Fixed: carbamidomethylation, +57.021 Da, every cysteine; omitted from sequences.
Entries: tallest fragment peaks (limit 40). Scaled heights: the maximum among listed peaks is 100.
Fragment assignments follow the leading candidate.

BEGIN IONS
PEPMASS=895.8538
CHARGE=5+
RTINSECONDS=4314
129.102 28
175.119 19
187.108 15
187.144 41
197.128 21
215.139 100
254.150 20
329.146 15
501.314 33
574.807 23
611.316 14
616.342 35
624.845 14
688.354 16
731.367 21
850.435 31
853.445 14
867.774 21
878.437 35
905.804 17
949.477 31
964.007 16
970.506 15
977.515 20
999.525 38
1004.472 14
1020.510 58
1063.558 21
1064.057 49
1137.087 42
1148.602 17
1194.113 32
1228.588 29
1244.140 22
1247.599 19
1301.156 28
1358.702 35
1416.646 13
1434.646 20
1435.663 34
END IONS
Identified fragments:
y1: 175.12
y5: 501.31
y6: 616.34
y7: 731.37
y8: 878.44
y9: 949.48
y10: 1020.51
y11: 1148.60
y11^2: 574.81
y16^2: 850.44
y18^2: 964.01
y19^2: 999.53
y20^2: 1063.56
y21^2: 1137.09
y22^2: 1194.11
y24^2: 1301.16
y24^3: 867.77
b12: 1434.65
y13-18: 1358.70
b7-18: 853.45
b10-18: 1228.59
b12-18: 1416.65
a2: 215.14
int DVN: 329.15
y20^2 M+1: 1064.06
Hits: {"ELEETIRPYDMGITLLDVNFQAARPPEEVKAAFDDAIAAR": "90%"}
Mods: none | Chemical formula: C198H312N52O64S | Theoretical neutral mass: 4474.2479 Da | Intensity explained: 71% | Protein: Protein HflK (hflK, P0ABC8) | Residues: 219-258 | Taxon: Escherichia coli | Neutral mass: 4474.233 Da

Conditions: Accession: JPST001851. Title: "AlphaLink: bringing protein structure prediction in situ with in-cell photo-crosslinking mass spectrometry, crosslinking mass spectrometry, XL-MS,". The sample material stems from Escherichia coli. Escherichia coli K12 cells were grown with the photo-reactive amino acid photo-leucine and UV crosslinked in vivo; the membrane fraction was digested and crosslinked peptides enriched by strong cation exchange and size-exclusion chromatography. The crosslinks serve as distance restraints for AlphaLink, a modified AlphaFold2 that integrates experimental contacts into structure prediction. Conditions of this sample: run type: fraction series; strain: K12; material: cells; treatment: photo-leucine labelling and in-cell UV crosslinking; dose: 0.75 mM photo-leucine; time: 22 h growth; medium: M9 minimal medium with 0.2% glucose; extract: membrane fraction, crosslinked peptides enriched by SCX and SEC; fraction: SCX18_SEC6. For digestion, trypsin was used. Acquired on Orbitrap Fusion Lumos.